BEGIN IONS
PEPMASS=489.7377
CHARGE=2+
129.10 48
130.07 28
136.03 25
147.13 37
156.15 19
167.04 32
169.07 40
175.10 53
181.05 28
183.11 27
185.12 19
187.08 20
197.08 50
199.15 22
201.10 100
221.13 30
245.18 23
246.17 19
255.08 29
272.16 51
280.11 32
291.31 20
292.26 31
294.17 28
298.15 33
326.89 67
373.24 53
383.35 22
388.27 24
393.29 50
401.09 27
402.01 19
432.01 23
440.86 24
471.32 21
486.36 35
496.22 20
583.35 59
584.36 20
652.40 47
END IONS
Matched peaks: 175.10 y1, 183.11 b2-18, 201.10 b2, 280.11 b3-18, 298.15 b3, 373.24 y3-98, 471.32 y3, 486.36 y4-98, 583.35 y5-98
Peptide: VTPPIS[+79.9663]ER
Certainty: 99%
Modifications: phosphorylation on S6
Chemical formula: C39H68N11O16P
Theoretical neutral mass: 977.4583 Da
Mass error: +2.6 ppm
Explained intensity: 30%
Bond coverage: 4 of 7
Source protein: Leucine-rich repeat transmembrane protein FLRT2 (Flrt2, Q8BLU0)
Order not fixed by the main ion series: V1-T2, P4-I5, S6-E7

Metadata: Sample from Mus musculus. Spectrometer: Orbitrap Fusion Lumos. MS2 resolution: low (0.5 m/z tolerance).